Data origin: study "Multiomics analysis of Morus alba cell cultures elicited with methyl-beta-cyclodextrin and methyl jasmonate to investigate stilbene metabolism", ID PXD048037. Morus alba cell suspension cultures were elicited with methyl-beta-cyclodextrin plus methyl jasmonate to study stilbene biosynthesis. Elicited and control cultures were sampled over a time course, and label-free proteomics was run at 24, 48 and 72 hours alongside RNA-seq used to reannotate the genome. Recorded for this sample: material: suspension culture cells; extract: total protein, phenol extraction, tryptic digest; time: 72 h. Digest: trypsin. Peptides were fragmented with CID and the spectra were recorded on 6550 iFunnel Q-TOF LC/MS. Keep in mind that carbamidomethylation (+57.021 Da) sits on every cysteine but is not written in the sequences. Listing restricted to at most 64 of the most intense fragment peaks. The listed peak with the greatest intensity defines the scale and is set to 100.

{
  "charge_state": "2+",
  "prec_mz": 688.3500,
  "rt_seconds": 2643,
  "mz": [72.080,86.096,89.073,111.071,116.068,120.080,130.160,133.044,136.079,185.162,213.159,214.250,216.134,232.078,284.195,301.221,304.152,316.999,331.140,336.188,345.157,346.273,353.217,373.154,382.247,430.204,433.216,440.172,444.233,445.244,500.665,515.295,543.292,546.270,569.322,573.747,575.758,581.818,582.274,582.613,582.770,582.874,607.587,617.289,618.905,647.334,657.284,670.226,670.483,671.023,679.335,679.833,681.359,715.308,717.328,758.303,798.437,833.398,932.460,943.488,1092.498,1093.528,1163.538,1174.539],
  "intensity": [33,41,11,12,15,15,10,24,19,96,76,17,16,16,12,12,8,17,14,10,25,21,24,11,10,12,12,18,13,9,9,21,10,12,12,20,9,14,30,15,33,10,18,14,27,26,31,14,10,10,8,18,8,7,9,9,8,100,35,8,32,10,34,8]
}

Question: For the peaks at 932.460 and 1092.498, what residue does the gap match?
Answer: The separation is 160.038, consistent with cysteine (C) with carbamidomethylation at residue mass 160.031.

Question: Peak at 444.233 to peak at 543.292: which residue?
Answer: Spacing 99.059 -> valine (V), residue mass 99.068.

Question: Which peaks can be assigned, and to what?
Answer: 647.334 = y5, 833.398 = y7 +GE, 932.460 = y8 +V, 1092.498 = y9 +C, 1163.538 = y10 +A, 582.274 = y10^2, 213.159 = b2 +VI, 284.195 = b3 +A, 444.233 = b4 +C, 543.292 = b5 +V, 943.488 = b9, 185.162 = a2, 679.335 = p-H2O^2, 679.833 = p-NH3^2, 331.140 = internal ACV, 345.157 = internal IAC, 72.080 = immonium V, 86.096 = immonium L/I, 133.044 = immonium C(cam), 582.770 = y10^2 iso1

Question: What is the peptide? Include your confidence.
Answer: VIACVGETLEQ(+0.98)R (prob. 0.95)

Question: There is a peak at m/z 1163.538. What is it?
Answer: m/z 1163.538 corresponds to y10, i.e. the last 10 residues (ACVGETLEQR), charge 1+.

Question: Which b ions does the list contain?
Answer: b2, b3, b4, b5 and b9.

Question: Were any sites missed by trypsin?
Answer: Count: 0.

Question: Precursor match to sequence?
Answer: The computed m/z is 688.3479; the error is therefore +3.0 ppm.